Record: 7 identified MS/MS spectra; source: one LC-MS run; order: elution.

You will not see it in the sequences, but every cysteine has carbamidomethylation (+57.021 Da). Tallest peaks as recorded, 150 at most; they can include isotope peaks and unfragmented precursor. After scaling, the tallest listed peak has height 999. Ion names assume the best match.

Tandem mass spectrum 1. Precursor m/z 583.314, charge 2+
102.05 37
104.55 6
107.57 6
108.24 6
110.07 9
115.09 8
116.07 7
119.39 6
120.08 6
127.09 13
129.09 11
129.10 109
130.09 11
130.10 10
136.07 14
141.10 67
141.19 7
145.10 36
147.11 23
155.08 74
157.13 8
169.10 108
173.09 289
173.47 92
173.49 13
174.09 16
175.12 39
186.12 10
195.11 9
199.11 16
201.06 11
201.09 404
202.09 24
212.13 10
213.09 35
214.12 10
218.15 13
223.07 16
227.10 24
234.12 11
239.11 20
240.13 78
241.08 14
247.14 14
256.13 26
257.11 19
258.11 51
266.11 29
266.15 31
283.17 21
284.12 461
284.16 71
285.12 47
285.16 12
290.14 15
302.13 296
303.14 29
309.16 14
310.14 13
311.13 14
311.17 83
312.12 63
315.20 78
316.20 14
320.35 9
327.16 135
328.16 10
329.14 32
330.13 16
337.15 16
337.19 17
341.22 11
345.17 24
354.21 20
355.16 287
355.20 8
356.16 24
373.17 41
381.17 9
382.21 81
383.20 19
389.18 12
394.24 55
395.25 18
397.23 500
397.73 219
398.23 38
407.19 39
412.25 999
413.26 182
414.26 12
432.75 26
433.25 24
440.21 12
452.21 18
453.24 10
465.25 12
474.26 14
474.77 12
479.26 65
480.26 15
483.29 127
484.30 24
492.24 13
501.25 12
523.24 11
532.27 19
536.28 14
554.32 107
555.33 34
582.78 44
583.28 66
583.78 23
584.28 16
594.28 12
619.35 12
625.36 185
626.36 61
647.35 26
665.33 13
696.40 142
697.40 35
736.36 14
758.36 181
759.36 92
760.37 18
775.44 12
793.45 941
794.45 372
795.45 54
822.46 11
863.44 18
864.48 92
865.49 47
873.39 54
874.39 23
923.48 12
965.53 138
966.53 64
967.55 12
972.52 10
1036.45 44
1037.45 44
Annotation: y1 at 147.11; y2 at 218.15; y3 at 315.20; y4 at 412.25; y5 at 483.29; y6 at 554.32; y7 at 625.36; y8 at 696.40; y9 at 793.45; y9++ at 397.23; y10 at 864.48; y10++ at 432.75; y11 at 965.53; b2 at 201.09; b3 at 302.13; b4 at 373.17; y1-H2O at 129.10; y1-NH3 at 130.09; y4-H2O at 394.24; y11-H2O++ at 474.26; b3-H2O at 284.12; b4-H2O at 355.16; b5-H2O at 452.21; b9-H2O at 736.36; a2 at 173.09; a4 at 345.17; int(AP-CO) at 141.10; int(AP) at 169.10; int(AAA) at 214.12; int(APA) at 240.13; int(APP) at 266.15; int(APAA) at 311.17; int(AAPP) at 337.19; int(PAAAA) at 382.21; int(PAAAAP) at 479.26; immonium E at 102.05; y1-H2O 13C at 130.10; a2 13C at 174.09; b2 13C at 202.09; b3-H2O 13C at 285.12; b3 13C at 303.14; y3 13C at 316.20; b4-H2O 13C at 356.16; int(PAAAA) 13C at 383.20; y4-H2O 13C at 395.25; y9++ 13C at 397.73; y9++ 13C2 at 398.23; y4 13C at 413.26; y4 13C2 at 414.26; y10++ 13C at 433.25; int(PAAAAP) 13C at 480.26; y5 13C at 484.30; y6 13C at 555.33; y7 13C at 626.36; y8 13C at 697.40; y9 13C at 794.45; y9 13C2 at 795.45; y10 13C at 865.49; y11 13C at 966.53
Proposed peptide: AETAPAAAAPPAK
Posterior probability: 99%
Other contenders: none
Modifications: none | Monoisotopic mass: 1164.6139 Da | Explained intensity: 78% | Bond coverage: 11 of 12 | Residues the ladder does not order: A1-E2

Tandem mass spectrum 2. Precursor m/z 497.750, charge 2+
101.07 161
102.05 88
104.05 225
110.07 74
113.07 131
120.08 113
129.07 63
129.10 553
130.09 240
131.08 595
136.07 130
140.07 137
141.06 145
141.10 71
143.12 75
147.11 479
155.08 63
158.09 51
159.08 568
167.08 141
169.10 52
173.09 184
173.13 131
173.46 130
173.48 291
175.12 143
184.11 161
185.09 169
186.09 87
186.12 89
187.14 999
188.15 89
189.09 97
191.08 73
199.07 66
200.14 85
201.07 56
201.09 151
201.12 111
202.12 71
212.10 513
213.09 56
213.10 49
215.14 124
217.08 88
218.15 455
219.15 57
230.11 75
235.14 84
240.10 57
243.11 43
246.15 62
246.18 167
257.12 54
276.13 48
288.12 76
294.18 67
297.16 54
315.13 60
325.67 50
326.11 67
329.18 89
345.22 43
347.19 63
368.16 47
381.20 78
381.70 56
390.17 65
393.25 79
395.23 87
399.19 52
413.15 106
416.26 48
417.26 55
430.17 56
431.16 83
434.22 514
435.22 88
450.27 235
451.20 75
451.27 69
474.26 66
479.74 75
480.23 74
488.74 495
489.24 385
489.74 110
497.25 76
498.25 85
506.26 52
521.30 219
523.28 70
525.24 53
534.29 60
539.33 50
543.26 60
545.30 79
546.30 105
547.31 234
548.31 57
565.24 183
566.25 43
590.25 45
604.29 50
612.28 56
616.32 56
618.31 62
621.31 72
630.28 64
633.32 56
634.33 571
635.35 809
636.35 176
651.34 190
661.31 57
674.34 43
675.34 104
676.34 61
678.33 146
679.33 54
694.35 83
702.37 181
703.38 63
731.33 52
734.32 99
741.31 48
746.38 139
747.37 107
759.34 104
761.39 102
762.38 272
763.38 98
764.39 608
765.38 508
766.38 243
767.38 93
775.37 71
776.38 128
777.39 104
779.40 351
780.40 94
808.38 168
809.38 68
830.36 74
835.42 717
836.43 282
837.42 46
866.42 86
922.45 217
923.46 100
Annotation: y1 at 147.11; y2 at 218.15; y3 at 347.19; y4 at 434.22; y5 at 547.31; y6 at 634.33; y7 at 765.38; y8 at 866.42; b2 at 230.11; y1-H2O at 129.10; y1-NH3 at 130.09; y2-H2O at 200.14; y2-NH3 at 201.12; y3-H2O at 329.18; y6-H2O at 616.32; y7-H2O at 747.37; b2-H2O at 212.10; b2-NH3 at 213.09; b4-H2O at 430.17; b4-NH3 at 431.16; b5-H2O at 543.26; b6-H2O at 630.28; b7-H2O at 759.34; b8-H2O at 830.36; a1 at 101.07; a2 at 202.12; precursor-H2O++ at 488.74; int(SEA) at 288.12; immonium E at 102.05; immonium M at 104.05; b2-H2O 13C at 213.10; y2 13C at 219.15; y4 13C at 435.22; precursor-H2O++ 13C at 489.24; precursor-H2O++ 13C2 at 489.74; y5 13C at 548.31
Proposed peptide: QTMSISEAK
Posterior probability: 99%
Other contenders: none
Modifications: none | Monoisotopic mass: 993.4801 Da | Explained intensity: 32% | Bond coverage: 8 of 8 | Residues the ladder does not order: none

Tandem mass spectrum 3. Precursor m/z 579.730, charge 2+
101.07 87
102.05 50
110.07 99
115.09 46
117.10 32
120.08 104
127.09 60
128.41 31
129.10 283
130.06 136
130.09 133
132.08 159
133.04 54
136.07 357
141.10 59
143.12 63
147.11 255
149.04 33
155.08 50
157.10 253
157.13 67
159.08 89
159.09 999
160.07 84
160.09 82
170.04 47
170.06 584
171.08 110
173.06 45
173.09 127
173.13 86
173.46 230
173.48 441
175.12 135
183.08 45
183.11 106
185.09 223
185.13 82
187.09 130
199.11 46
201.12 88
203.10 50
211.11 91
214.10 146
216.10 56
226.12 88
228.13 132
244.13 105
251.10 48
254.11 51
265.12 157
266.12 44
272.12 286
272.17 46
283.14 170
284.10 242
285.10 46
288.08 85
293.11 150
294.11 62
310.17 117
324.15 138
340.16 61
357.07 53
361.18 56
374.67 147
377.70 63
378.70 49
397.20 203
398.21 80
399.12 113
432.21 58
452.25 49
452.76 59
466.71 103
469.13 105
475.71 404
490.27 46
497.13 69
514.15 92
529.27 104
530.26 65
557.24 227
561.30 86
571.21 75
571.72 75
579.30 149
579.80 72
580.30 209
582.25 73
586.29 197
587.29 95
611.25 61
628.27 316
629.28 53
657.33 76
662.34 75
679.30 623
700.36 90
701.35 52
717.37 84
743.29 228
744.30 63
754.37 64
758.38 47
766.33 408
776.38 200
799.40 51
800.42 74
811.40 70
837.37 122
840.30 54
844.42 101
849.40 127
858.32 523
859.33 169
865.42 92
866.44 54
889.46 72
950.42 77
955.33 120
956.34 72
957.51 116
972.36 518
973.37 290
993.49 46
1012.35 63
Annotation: y1 at 147.11; y2 at 310.17; y3 at 397.20; y4 at 557.24; y5 at 628.27; y6 at 743.29; y7 at 858.32; y8 at 972.36; b8 at 1012.35; y1-H2O at 129.10; y1-NH3 at 130.09; y5-NH3 at 611.25; y7-H2O at 840.30; y8-NH3 at 955.33; b2-NH3 at 284.10; b3-NH3 at 399.12; b4-NH3 at 514.15; precursor-NH3++ at 571.21; immonium C(cam) at 133.04; immonium Y at 136.07; immonium W at 159.09; immonium W 13C at 160.09; b2-NH3 13C at 285.10; y3 13C at 398.21; precursor-NH3++ 13C at 571.72; y5 13C at 629.28; y6 13C at 744.30; y7 13C at 859.33; y8-NH3 13C at 956.34; y8 13C at 973.37
Proposed peptide: WNDDACSYK
Posterior probability: 99%
Other contenders: none
Modifications: only the fixed ones | Monoisotopic mass: 1157.4448 Da | Explained intensity: 35% | Bond coverage: 8 of 8 | Residues the ladder does not order: none

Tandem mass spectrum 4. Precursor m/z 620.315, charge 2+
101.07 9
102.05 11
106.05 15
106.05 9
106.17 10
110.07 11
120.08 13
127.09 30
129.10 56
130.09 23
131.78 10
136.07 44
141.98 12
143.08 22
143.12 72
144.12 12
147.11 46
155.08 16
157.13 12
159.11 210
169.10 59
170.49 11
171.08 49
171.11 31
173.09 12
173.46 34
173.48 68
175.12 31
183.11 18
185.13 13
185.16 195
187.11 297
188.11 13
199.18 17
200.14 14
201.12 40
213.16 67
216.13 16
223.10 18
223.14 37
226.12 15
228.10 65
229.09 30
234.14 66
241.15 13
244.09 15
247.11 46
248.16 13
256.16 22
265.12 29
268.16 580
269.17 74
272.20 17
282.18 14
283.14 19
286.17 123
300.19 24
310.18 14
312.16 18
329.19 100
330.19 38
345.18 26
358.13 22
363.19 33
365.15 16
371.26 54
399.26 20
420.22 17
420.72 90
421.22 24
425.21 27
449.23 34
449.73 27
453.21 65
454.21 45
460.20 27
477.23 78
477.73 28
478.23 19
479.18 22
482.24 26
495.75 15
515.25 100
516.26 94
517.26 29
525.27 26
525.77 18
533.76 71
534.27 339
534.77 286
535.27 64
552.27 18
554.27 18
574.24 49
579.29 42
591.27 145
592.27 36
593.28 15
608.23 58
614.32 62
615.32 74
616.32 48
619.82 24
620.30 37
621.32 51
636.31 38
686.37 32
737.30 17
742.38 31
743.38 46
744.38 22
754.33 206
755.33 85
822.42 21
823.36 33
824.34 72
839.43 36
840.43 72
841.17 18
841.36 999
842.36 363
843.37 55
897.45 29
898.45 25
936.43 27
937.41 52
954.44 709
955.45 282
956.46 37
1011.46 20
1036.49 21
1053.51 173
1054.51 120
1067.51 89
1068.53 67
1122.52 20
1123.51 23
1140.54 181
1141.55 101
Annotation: y1 at 147.11; y2 at 234.14; y3 at 363.19; y4 at 477.23; y5 at 591.27; y6 at 754.33; y7 at 841.36; y8 at 954.44; y9 at 1053.51; y10 at 1140.54; b2 at 187.11; b3 at 286.17; b4 at 399.26; y1-H2O at 129.10; y1-NH3 at 130.09; y2-H2O at 216.13; y3-H2O at 345.18; y4-NH3 at 460.20; y5-NH3 at 574.24; y6-NH3 at 737.30; y7-H2O at 823.36; y7-NH3 at 824.34; y8-H2O at 936.43; y8-NH3 at 937.41; y9-NH3 at 1036.49; y10-H2O at 1122.52; y10-NH3 at 1123.51; b2-H2O at 169.10; b3-H2O at 268.16; a2 at 159.11; a4 at 371.26; int(IS-H2O) at 183.11; int(VI-CO) at 185.16; int(IS) at 201.12; int(VI) at 213.16; int(NN) at 229.09; int(NE) at 244.09; int(SVI-H2O) at 282.18; int(SVI) at 300.19; int(NNE) at 358.13; int(ISYN) at 478.23; int(SYNN) at 479.18; immonium E at 102.05; immonium Y at 136.07; b2 13C at 188.11; b3-H2O 13C at 269.17; y5 13C at 592.27; y6 13C at 755.33; y7 13C at 842.36; y7 13C2 at 843.37; y8 13C at 955.45; y8 13C2 at 956.46; y9 13C at 1054.51; y10 13C at 1141.55
Proposed peptide: VSVISYNNESK
Posterior probability: 99%
Other contenders: none
Modifications: none | Monoisotopic mass: 1238.6143 Da | Explained intensity: 64% | Bond coverage: 10 of 10 | Protein: Collagen alpha-6(VI) chain-like protein (ROHU_035255, A0A498LQS3) | Residues the ladder does not order: none

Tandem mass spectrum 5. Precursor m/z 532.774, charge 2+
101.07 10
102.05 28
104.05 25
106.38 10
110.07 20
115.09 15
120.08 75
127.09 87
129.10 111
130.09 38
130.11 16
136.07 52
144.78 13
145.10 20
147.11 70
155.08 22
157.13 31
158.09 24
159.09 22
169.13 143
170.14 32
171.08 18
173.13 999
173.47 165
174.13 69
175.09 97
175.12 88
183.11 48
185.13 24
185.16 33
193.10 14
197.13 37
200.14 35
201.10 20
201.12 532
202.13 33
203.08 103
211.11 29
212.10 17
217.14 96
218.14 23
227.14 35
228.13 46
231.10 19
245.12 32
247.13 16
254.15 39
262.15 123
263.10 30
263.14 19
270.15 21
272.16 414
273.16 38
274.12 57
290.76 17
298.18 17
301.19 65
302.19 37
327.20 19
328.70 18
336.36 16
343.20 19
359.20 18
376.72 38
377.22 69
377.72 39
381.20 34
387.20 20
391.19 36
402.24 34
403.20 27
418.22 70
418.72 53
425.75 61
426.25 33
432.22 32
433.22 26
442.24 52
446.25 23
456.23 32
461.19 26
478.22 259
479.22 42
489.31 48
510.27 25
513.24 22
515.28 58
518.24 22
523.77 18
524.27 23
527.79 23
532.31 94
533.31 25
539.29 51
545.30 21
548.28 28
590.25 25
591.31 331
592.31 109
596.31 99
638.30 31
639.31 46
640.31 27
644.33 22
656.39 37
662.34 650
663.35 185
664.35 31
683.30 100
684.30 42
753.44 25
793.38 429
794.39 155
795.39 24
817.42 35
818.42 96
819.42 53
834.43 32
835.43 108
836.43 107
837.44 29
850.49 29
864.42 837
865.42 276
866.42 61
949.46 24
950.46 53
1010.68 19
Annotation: y1 at 175.12; y2 at 262.15; y3 at 391.19; y4 at 478.22; y5 at 591.31; y6 at 662.34; y7 at 793.38; y8 at 864.42; b2 at 201.12; b3 at 272.16; b4 at 403.20; y1-NH3 at 158.09; y2-NH3 at 245.12; y4-NH3 at 461.19; y6-H2O at 644.33; b2-H2O at 183.11; b3-H2O at 254.15; b5-H2O at 456.23; a2 at 173.13; precursor-H2O++ at 523.77; int(LA-CO) at 157.13; int(AM-CO) at 175.09; int(LA) at 185.13; int(AM) at 203.08; int(AMA) at 274.12; int(LAMA) at 387.20; immonium E at 102.05; immonium M at 104.05; a2 13C at 174.13; b2 13C at 202.13; b3 13C at 273.16; y4 13C at 479.22; precursor-H2O++ 13C at 524.27; y5 13C at 592.31; y7 13C at 794.39; y7 13C2 at 795.39; y8 13C at 865.42; y8 13C2 at 866.42
Proposed peptide: SLAMALSESR
Posterior probability: 99%
Other contenders: none
Modifications: none | Monoisotopic mass: 1063.5332 Da | Explained intensity: 61% | Bond coverage: 8 of 9 | Residues the ladder does not order: S1-L2
Probably mixed in: IMGPNFTPGK (2+), giving y1 at 147.11; y3 at 301.19; y4 at 402.24; y6 at 663.35; y8 at 817.42

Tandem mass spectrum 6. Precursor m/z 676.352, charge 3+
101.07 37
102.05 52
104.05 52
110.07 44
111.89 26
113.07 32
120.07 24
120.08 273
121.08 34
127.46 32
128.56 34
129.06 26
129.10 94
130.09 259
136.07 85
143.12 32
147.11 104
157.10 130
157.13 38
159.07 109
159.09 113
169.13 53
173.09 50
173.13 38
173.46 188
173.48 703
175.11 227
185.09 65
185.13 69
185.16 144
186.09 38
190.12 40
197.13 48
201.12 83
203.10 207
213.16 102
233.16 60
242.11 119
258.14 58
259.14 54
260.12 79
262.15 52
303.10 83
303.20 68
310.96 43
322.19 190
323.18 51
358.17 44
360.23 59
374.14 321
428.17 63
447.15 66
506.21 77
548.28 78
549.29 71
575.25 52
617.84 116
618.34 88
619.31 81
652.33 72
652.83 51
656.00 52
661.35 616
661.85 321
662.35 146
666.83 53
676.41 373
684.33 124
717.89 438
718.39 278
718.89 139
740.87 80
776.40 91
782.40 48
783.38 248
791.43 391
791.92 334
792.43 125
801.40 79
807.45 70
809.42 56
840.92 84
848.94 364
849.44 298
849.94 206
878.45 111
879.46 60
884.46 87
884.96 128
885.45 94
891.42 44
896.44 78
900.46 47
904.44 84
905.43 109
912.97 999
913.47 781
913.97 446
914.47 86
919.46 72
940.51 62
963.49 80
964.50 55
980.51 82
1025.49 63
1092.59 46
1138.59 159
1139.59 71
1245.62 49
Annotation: y2 at 322.19; y4 at 548.28; y11++ at 617.84; y12++ at 661.35; y13++ at 717.89; y14++ at 791.43; y15++ at 848.94; y16++ at 884.46; y17++ at 912.97; y18++ at 963.49; b2 at 203.10; b3 at 260.12; y7-NH3 at 801.40; y8-NH3 at 900.46; y17-NH3++ at 904.44; b2-H2O at 185.09; b3-H2O at 242.11; b5-H2O at 428.17; b6-H2O at 575.25; a2 at 175.11; int(GA-CO) at 101.07; int(GA) at 129.06; int(VG-CO) at 129.10; int(VG) at 157.10; int(TG) at 159.07; int(IS-CO) at 173.13; int(IS) at 201.12; immonium E at 102.05; immonium F at 120.08; immonium F 13C at 121.08; y11++ 13C at 618.34; y12++ 13C at 661.85; y12++ 13C2 at 662.35; y13++ 13C at 718.39; y13++ 13C2 at 718.89; y14++ 13C at 791.92; y14++ 13C2 at 792.43; y15++ 13C at 849.44; y15++ 13C2 at 849.94; y16++ 13C at 884.96; y17++ 13C at 913.47; y17++ 13C2 at 913.97; y17++ 13C3 at 914.47
Proposed peptide: TTGADFISFGLVGGRPEFR
Posterior probability: 99%
Other contenders: none
Modifications: none | Monoisotopic mass: 2026.0272 Da | Explained intensity: 59% | Bond coverage: 10 of 18 | Residues the ladder does not order: F9-R15, P16-E17, F18-R19
Probably mixed in: VIHDNFGIEEALM[Oxidation]TTVHAYTATQK (4+), giving y1 at 147.11; b2 at 213.16; y7 at 782.40; b7 at 783.38; y8 at 919.46; b9 at 1025.49

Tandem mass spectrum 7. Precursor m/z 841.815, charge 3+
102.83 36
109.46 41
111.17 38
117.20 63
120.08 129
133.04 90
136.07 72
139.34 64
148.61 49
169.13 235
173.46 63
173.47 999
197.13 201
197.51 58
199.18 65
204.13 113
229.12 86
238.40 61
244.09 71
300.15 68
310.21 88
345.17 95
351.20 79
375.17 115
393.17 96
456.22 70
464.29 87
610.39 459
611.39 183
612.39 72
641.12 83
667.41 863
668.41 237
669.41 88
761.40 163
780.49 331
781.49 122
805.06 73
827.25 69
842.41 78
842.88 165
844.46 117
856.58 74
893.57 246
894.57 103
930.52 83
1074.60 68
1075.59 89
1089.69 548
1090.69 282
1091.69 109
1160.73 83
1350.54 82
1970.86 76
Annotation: y2 at 204.13; y6 at 610.39; y7 at 667.41; y8 at 780.49; y9 at 893.57; y11 at 1089.69; y12 at 1160.73; b4 at 393.17; int(PV-CO) at 169.13; int(PV) at 197.13; int(VE) at 229.12; int(PVL) at 310.21; int(SSAV) at 345.17; int(GPPV) at 351.20; immonium F at 120.08; immonium C(cam) at 133.04; y6 13C at 611.39; y7 13C at 668.41; y8 13C at 781.49; y9 13C at 894.57; y11 13C at 1090.69; y11 13C2 at 1091.69
Proposed peptide: FSSAVGLVTIVECAPVLLGPPVLGK
Posterior probability: 90%
Other contenders: none
Modifications: only the fixed ones | Monoisotopic mass: 2522.4182 Da | Explained intensity: 58% | Bond coverage: 8 of 24 | Residues the ladder does not order: F1-A4, V5-C13, P15-V16, P20-L23, G24-K25

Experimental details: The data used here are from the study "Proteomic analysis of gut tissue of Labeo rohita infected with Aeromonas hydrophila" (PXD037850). The sample material stems from Labeo rohita. The protease here was trypsin. These are HCD spectra acquired on Orbitrap Fusion.